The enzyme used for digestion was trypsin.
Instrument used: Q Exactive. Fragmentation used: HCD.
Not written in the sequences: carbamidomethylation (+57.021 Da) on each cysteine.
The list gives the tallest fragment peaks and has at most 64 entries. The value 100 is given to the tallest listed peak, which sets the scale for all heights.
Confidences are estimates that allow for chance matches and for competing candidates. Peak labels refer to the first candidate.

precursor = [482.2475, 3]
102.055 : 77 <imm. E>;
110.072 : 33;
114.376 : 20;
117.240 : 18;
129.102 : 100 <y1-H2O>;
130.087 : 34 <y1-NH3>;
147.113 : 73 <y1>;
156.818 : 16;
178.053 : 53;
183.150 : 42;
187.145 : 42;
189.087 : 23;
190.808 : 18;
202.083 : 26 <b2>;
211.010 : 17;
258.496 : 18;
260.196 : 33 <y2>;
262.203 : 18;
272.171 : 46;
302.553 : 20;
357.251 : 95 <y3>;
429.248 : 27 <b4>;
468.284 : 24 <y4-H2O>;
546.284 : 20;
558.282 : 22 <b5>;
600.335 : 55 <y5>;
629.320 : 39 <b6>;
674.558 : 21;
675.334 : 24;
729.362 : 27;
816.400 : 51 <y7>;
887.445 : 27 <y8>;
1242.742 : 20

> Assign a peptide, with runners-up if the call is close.
SNKVEASENEPIK, probability 0.99

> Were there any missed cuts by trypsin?
1; cleavage was missed after K3.

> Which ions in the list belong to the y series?
y1, y2, y3, y5, y7 and y8.

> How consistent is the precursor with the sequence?
Theoretical m/z 482.2475; mass error +0.1 ppm.

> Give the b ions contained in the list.
b2, b4, b5 and b6.